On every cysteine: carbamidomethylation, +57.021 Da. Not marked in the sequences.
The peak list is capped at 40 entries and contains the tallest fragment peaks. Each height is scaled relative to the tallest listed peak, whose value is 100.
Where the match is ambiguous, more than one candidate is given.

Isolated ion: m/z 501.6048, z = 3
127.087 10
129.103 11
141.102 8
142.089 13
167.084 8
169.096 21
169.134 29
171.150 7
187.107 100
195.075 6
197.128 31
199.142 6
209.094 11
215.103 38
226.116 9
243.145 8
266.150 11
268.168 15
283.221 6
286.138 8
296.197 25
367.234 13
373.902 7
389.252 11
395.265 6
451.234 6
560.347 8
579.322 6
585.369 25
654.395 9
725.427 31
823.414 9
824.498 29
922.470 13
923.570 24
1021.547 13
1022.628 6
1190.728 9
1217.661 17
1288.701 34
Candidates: {"DVAPVVVAS(ph)PVNKK": 0.99}
PTMs: phosphorylation on S9 | Precursor error: +1.3 ppm | Bond coverage: 7 of 13 | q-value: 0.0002 | Precursor neutral mass: 1501.793 Da
Fragment ions: 129.103 = y1-H2O, 141.102 = int AP-CO, 169.096 = int AP, 169.134 = int PV-CO, 171.150 = int VV-CO, 187.107 = a2, 197.128 = int PV, 199.142 = int VV, 215.103 = b2, 243.145 = int NK, 268.168 = int VAP, 286.138 = b3, 296.197 = int PVV, 367.234 = int VAPV, 389.252 = y3, 395.265 = int PVVV, 560.347 = y11-H3PO4^2, 585.369 = y5, 654.395 = y6-H3PO4, 725.427 = y7-H3PO4, 823.414 = y7, 824.498 = y8-H3PO4, 922.470 = y8, 923.570 = y9-H3PO4, 1021.547 = y9, 1022.628 = y10-H3PO4, 1190.728 = y12-H3PO4, 1217.661 = y11, 1288.701 = y12

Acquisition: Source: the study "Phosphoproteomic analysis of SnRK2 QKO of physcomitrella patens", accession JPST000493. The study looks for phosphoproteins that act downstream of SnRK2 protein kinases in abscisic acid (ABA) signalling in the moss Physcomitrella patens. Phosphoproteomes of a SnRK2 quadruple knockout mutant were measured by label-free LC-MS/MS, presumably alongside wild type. The protease here was trypsin. Recorded on TripleTOF 5600.